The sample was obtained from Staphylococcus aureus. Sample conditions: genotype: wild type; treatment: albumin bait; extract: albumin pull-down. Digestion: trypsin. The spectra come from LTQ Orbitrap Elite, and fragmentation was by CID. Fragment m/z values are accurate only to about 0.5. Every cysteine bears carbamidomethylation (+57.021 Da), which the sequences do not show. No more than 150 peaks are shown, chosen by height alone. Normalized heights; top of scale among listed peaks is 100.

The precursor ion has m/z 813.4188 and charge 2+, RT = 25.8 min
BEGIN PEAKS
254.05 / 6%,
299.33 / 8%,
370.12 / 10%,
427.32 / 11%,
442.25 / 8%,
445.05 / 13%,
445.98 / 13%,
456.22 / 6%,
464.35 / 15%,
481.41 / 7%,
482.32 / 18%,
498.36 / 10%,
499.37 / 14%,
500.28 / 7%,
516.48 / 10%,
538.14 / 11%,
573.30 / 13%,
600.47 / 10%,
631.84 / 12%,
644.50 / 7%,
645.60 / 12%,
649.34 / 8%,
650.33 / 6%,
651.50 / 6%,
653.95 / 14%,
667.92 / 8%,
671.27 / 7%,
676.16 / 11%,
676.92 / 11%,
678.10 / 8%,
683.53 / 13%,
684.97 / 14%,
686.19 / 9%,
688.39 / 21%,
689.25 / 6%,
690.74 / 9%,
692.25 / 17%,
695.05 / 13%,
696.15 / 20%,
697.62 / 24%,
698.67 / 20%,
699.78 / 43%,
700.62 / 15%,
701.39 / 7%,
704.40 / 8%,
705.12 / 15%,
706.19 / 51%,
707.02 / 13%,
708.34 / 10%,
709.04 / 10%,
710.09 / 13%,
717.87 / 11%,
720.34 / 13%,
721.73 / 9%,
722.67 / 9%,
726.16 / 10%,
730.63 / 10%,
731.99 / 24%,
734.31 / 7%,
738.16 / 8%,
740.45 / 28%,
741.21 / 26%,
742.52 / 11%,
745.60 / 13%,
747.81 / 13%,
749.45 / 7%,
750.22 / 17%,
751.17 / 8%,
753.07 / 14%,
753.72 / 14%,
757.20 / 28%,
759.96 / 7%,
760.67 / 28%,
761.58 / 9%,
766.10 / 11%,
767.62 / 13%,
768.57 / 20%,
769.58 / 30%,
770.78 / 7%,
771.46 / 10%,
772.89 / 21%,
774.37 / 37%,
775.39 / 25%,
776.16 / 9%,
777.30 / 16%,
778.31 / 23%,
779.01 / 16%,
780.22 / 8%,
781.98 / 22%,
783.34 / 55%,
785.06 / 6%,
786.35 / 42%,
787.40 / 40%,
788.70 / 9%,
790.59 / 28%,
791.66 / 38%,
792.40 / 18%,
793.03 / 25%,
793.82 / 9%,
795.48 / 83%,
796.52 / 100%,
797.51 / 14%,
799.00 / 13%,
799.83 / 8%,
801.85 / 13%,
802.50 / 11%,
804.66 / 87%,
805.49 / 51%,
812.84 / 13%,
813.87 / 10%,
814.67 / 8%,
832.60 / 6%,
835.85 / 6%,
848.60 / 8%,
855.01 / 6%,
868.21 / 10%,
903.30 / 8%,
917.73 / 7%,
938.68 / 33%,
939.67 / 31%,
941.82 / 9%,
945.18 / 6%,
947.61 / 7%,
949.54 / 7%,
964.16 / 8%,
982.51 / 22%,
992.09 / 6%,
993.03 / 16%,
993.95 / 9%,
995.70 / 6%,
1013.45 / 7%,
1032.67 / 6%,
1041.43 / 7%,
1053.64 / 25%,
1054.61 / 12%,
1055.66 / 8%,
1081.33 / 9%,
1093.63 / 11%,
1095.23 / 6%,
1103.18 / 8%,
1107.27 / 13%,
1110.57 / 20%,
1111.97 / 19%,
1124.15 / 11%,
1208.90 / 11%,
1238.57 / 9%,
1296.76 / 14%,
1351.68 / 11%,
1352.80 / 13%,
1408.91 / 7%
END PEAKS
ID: SKNNEDFFKQLQK (high)
PTMs: none; Molecular formula: C72H112N20O23; Precursor error: +1.3 ppm; Matched intensity: 18%; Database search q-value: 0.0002; Observed mass: 1624.823 Da; Stretches of unproven order: S1-K2, N4-E5, Q12-K13
Matched peaks:
y4+: 516.48
y5+ +K: 644.50
y6+ +F: 791.66
y7+ +F: 938.68
y8+ +D: 1053.64
y10+ +NE: 1296.76
y11++ +N: 706.19
b5+: 573.30
b6+ +D: 688.39
b8+ +FF: 982.51
b9+ +K: 1110.57
b10+ +Q: 1238.57
b11+ +L: 1351.68
y4-H2O+: 498.36
b4-NH3+: 427.32
b6-NH3+: 671.27
b9-NH3+: 1093.63
precursor-H2O++: 804.66
b6+ isotope: 689.25
y8+ isotope: 1054.61